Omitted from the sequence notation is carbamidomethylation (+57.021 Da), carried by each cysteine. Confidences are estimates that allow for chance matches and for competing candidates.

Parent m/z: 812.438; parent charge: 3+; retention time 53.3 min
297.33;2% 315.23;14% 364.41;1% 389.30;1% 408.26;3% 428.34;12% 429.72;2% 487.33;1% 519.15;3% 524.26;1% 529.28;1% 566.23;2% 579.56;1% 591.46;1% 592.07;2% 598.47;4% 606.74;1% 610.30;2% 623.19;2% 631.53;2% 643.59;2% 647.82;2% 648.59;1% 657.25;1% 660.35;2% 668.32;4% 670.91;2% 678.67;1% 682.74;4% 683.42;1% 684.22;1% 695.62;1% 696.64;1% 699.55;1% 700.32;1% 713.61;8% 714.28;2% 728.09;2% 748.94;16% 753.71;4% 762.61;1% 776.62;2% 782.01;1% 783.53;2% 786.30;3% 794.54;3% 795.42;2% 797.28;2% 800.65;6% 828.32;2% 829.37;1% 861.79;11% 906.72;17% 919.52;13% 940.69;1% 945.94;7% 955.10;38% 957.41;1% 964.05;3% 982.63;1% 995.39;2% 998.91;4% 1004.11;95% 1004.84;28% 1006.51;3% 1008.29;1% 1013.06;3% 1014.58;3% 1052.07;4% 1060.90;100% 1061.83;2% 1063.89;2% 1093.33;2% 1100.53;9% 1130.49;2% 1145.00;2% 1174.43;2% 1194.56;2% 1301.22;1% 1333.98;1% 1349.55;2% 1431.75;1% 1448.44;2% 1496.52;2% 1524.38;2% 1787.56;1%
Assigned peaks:
- y3, 315.23
- y4, 428.34
- y6, 598.47
- y13^2, 668.32
- b12^2, 713.61
- b13^2, 748.94
- b15^2, 861.79
- b16^2, 919.52
- b17-H2O^2, 945.94
- b17^2, 955.10
- b18^2, 1004.11
- b19-H2O^2, 1052.07
- b19^2, 1060.90
- b9, 1100.53
- b21^2, 1145.00
ID: YPLVSYEM[+15.9949]TPDIALLDAVIPAK (90%)
Modifications: oxidation on M8; Formula: C113H179N23O34S; Monoisotopic mass: 2434.2706 Da; Protein: Iron-containing alcohol dehydrogenase (FXB42_01820, A0A5D0WWM4); Location: 160-181; Protein's organism: Acetobacterium wieringae

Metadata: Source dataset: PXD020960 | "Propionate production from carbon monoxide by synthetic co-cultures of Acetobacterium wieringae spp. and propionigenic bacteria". Species listed for the study: Acetobacterium wieringae and Anaerotignum neopropionicum DSM 3847. Sample details: strain: Acetobacterium wieringae strain JM + Anaerotignum neopropionicum DSM 3847; material: cell pellet; treatment: carbon monoxide with 20 mM acetate; medium: basal medium with 1 mM formate, 0.1 g/L yeast extract, 20 mM acetate, CO/N2/CO2 (50:30:20) headspace; time: day 15; extract: SDS lysate, in-gel trypsin digest; fraction: gel slice 2. enzyme=trypsin. MS instrument: LTQ Orbitrap | fragmentation: CID. MS2 resolution: low (0.5 m/z tolerance).